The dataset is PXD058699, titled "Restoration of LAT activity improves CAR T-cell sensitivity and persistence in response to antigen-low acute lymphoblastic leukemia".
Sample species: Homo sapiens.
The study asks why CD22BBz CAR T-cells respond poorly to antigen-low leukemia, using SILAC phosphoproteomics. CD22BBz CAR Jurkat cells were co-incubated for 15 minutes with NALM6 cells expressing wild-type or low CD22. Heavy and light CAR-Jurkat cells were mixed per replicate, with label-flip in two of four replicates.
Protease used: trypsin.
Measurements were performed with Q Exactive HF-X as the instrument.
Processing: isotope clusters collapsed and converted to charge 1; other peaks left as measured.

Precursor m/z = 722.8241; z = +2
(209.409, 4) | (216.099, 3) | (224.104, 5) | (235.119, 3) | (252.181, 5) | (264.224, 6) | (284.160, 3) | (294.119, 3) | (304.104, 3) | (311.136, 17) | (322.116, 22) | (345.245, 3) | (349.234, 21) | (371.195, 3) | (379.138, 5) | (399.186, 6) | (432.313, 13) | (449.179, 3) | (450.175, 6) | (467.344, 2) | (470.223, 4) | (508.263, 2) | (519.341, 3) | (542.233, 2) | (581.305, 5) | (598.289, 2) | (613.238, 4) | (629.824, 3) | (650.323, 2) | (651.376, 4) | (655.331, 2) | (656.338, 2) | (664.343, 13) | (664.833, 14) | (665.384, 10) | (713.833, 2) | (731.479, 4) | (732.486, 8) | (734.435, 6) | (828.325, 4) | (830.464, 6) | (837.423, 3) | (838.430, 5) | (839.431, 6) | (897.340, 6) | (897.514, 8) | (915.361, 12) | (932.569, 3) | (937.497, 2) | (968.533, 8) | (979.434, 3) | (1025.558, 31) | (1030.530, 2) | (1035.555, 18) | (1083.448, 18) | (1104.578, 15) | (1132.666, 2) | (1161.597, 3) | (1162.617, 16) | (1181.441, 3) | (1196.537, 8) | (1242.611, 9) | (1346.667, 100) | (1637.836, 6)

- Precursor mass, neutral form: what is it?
  1443.634 Da, obtained as 2 × (m/z − 1.00728).

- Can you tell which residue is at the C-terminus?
  K, lysine.

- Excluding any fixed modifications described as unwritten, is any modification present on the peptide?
  Yes, the peptide carries phosphorylation on S1 and a SILAC label on K13.

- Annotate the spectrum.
  y2 at 264.224, b3-H3PO4 at 322.116, b4-H3PO4 at 379.138, y4 at 432.313, b5-H3PO4 at 450.175, y5 at 519.341, b11-H3PO4 2+ at 542.233, b6-H3PO4 at 613.238, y7 at 734.435, b8-H3PO4 at 828.325, y8 at 897.514, b9-H3PO4 at 915.361, y9 at 968.533, y10 at 1025.558, b11-H3PO4 at 1083.448, y11 at 1162.617, b11 at 1181.441, b12-H3PO4 at 1196.537

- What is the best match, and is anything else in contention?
  S[+79.9663]DHGAYSQSPAIK[+4.0251], secure, 99%

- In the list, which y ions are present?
  y2, y4, y5, y7, y8, y9, y10 and y11.

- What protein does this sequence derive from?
  DDB1- and CUL4-associated factor 1 (DCAF1, Q9Y4B6), residues 979 to 991.